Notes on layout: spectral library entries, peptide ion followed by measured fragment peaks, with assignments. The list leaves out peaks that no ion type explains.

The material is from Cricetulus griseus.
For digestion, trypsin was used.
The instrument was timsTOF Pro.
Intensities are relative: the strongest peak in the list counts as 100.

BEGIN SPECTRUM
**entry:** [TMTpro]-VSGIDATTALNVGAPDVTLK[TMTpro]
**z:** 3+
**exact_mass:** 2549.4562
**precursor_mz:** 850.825
m/e	RelativeIntensity	ion
404.2790	5	b1
451.3180	22	y1
548.3390	12	b3
564.4010	20	y2
661.4190	19	b4
665.4500	34	y3
764.5180	15	y4
776.4430	38	b5
847.4810	32	b6
879.5480	8	y5
930.5170	17	b7-H2O
948.5310	23	b7
976.5980	100	y6
1021.5770	3	y18-H2O++
1031.5720	46	b8-H2O
1047.6429	9	y7
1049.5760	18	b8
1104.6541	34	y8
1120.6180	25	b9
1233.7010	14	b10
1329.7360	3	b11-H2O
1347.7430	4	b11
1446.7970	26	b12
1486.8060	6	b13-NH3
1503.8170	7	b13
END SPECTRUM
Probability correct: 99%